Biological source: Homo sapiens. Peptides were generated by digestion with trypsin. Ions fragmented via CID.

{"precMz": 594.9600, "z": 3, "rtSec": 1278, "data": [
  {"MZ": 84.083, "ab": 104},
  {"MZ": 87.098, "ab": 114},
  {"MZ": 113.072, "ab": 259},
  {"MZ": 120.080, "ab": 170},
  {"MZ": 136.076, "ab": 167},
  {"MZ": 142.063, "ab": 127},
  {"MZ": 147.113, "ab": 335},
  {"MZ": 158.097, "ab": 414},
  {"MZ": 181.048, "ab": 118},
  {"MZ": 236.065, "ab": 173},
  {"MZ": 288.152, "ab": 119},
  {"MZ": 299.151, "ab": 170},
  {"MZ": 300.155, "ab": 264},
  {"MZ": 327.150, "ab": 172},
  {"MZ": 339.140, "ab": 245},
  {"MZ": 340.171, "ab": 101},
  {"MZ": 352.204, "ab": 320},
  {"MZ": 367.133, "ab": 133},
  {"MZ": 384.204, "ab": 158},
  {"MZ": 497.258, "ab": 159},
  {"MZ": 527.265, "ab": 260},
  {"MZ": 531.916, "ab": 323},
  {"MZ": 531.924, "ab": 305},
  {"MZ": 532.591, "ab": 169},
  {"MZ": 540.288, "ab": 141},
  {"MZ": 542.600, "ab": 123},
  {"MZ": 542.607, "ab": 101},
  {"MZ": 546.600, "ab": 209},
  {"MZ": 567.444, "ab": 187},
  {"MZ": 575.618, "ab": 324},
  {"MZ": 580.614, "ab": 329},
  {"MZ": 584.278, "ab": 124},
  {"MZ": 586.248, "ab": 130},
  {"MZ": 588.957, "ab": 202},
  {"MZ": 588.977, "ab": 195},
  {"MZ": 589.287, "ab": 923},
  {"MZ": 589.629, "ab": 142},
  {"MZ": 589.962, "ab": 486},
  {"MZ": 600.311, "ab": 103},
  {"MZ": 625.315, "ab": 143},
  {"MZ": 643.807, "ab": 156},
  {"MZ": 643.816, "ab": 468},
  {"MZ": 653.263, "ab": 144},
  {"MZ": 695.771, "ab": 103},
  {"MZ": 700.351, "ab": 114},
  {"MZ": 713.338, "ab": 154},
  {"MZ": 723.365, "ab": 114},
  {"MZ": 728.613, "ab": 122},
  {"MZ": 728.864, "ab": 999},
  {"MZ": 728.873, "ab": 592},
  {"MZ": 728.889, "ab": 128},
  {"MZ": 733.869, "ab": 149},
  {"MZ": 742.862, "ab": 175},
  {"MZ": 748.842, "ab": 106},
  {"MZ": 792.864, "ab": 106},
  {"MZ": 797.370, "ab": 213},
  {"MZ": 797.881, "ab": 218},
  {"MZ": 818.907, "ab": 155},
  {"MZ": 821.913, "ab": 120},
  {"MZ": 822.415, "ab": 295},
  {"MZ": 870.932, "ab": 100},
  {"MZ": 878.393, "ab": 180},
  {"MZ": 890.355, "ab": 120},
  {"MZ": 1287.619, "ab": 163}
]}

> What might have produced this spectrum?
(+26.02)-NWGLSFYADKPETTK (85%)

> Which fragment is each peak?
{"113.072": "a1", "120.080": "imm F", "136.076": "imm Y", "147.113": "y1", "288.152": "y5^2", "299.151": "a2", "327.150": "b2", "352.204": "y6^2", "367.133": "b3-NH3", "497.258": "b4", "584.278": "b5", "588.957": "prec-H2O^3", "589.287": "prec-NH3^3", "600.311": "y10^2", "643.816": "y11^2", "700.351": "y12^2", "713.338": "b6-H2O", "728.873": "y13^2", "821.913": "y14^2", "1287.619": "b11-H2O"}